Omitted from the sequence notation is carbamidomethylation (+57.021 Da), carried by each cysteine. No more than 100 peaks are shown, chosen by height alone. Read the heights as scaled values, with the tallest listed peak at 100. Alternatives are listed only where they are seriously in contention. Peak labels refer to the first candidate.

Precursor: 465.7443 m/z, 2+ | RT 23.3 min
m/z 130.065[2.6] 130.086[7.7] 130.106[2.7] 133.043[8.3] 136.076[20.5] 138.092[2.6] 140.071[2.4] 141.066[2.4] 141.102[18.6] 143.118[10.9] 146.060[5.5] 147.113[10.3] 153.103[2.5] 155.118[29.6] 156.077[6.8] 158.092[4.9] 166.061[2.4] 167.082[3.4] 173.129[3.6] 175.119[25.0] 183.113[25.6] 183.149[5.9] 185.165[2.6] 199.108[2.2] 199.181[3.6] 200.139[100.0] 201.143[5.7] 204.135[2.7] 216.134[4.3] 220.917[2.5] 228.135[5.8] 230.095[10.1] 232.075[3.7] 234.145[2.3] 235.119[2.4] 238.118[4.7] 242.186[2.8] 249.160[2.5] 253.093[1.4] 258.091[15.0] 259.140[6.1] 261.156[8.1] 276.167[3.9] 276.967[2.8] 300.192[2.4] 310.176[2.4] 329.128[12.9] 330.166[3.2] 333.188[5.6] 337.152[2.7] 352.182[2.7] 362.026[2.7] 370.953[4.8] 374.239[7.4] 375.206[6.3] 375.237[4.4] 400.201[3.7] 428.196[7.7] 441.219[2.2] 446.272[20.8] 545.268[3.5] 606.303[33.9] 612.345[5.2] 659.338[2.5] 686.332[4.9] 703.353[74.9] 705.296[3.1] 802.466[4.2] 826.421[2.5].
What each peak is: 133.043 C(cam) immonium | 158.092 y1-17 | 175.119 y1 | 200.139 a2 | 201.143 a2+i | 228.135 b2 | 230.095 internal-PC-28 | 232.075 internal-CA | 258.091 internal-PC | 259.140 y2-17 | 276.167 y2 | 329.128 internal-PCA | 352.182 y6(2+) | 375.237 y3 | 428.196 internal-PCAV | 446.272 y4 | 606.303 y5 | 686.332 y6-17 | 703.353 y6
Hits:
1. NIPCAVTR 99%
Mods: only the fixed ones; Monoisotopic mass: 929.4753 Da; Precursor error: -1.3 ppm; Matched intensity: 56%; Cleavages seen: 6 of 7; Species: Equus caballus

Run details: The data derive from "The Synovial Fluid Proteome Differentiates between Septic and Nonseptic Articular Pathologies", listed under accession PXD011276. Source organism: Equus caballus. The study profiles the equine synovial fluid proteome to find protein markers that separate septic from non-septic joint disease, and osteoarthritis from osteochondrosis. Synovial fluid from clinically diagnosed horses and from healthy abattoir joints was compared by label-free quantitative proteomics. The runs here cover the healthy, osteoarthritis and osteochondrosis groups. The peptides result from digestion with trypsin. The spectra were recorded on Q Exactive.